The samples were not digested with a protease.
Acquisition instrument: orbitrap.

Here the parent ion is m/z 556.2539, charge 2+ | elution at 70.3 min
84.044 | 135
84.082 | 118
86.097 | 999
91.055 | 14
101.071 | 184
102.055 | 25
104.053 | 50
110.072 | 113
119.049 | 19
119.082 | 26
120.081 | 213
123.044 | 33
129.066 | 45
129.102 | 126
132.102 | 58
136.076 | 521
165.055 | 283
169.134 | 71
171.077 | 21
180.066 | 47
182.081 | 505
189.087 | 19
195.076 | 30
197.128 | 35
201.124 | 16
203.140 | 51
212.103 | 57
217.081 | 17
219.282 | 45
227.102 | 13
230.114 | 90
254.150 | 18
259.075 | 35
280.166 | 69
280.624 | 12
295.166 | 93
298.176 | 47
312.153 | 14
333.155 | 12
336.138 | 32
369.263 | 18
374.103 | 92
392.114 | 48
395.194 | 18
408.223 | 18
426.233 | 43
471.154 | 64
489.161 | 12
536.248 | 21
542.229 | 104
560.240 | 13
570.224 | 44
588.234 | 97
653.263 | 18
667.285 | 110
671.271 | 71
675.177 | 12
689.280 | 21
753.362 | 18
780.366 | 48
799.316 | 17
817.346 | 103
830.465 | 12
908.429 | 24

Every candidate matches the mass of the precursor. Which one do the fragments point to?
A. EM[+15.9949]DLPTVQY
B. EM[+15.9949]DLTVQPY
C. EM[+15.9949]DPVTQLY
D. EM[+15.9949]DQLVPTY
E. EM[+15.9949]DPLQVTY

Choice C, EM[+15.9949]DPVTQLY.

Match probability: 0.99
Fragment ions:
ion	m/z
y1 +Y	182.08
y2 +L	295.17
b3 +EM[+15.9949]D	392.11
b4 +P	489.16
b5 +V	588.23
b6 +T	689.28
b7 +Q	817.35
b2-H2O	259.08
b3-H2O	374.10
b4-H2O	471.15
b5-H2O	570.22
b6-H2O	671.27
a1	102.06
a5	560.24
internal PV-CO	169.13
internal PV	197.13
internal VT	201.12
internal TQ-H2O	212.10
internal TQ	230.11
internal PVT-H2O	280.17
internal PVT	298.18
internal DPV	312.15
internal PVTQ	426.23
immonium E-H2O	84.04
immonium L/I	86.10
immonium Q	101.07
immonium M	104.05
immonium Y	136.08